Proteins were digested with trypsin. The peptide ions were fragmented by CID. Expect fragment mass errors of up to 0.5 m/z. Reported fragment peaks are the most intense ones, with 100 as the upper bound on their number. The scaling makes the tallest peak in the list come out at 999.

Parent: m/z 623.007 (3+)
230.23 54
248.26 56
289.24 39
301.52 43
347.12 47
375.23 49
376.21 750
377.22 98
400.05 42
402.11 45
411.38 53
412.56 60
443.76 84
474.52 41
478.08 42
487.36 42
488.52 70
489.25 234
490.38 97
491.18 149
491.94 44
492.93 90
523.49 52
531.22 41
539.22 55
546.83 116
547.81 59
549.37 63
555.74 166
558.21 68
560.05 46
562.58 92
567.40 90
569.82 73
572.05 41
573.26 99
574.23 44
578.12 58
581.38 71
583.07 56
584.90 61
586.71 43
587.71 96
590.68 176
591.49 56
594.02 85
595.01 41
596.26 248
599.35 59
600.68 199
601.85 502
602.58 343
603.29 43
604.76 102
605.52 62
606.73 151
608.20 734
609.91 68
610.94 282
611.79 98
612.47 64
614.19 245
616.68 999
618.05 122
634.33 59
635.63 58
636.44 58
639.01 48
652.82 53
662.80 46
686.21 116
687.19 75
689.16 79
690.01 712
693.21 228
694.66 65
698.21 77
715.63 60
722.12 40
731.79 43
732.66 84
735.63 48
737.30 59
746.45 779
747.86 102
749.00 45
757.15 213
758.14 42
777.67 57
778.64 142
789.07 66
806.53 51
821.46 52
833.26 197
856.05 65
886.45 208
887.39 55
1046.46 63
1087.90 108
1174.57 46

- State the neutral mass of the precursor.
  1865.999 Da, found by subtracting 1.00728 from the m/z and multiplying the difference by 3.

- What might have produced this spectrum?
  * (+229.16)-ETILAEC(+57.02)QGM(+15.99)IK(+229.16) - 99%

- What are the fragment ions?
  376.21	y1
489.25	y2
693.21	y4
821.46	y5
491.18	y6 2+
555.74	y7 2+
573.26	b3
686.21	b4
757.15	b5
886.45	b6
443.76	b6 2+
1046.46	b7
1174.57	b8
587.71	b8 2+
616.68	b9 2+
690.01	b10 2+
746.45	b11 2+
546.83	y7-H2O 2+
377.22	y1 M+1
490.38	y2 M+1
574.23	b3 M+1
758.14	b5 M+1
887.39	b6 M+1

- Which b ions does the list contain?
  b3, b4, b5, b6, b7, b8, b9, b10 and b11.

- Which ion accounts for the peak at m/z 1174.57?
  Assignment for m/z 1174.57: b8, i.e. the first 8 residues (ETILAECQ), charge 1+.

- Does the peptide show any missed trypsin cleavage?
  It has none.

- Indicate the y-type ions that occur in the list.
  y1, y2, y4, y5, y6 and y7.